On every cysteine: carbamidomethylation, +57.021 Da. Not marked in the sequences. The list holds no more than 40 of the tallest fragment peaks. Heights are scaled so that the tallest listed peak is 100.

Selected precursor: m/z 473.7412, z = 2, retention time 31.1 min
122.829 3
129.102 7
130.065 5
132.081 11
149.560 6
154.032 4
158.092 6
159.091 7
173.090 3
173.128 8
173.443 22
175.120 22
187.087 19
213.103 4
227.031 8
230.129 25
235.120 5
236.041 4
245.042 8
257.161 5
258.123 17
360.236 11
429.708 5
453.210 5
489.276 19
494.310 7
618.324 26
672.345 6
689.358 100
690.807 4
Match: AWAEEGKR, 99%
Mass error: +1.1 ppm | Cleavages seen: 5 of 7 | Taxon: Mus musculus | Order not fixed by the main ion series: A1-W2, G6-K7
Assignments: y1 (175.120) | y3 (360.236) | y4 (489.276) | y5 (618.324) | y6 (689.358) | b2 (258.123) | y1-NH3 (158.092) | y7-NH3++ (429.708) | a2 (230.129) | imm. W (159.091)

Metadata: Sample: Mus musculus. Sample conditions: material: testis lysate; treatment: SLX/SLXL1 antibody immunoprecipitation. The peptides result from digestion with trypsin. MS/MS fragmentation: HCD.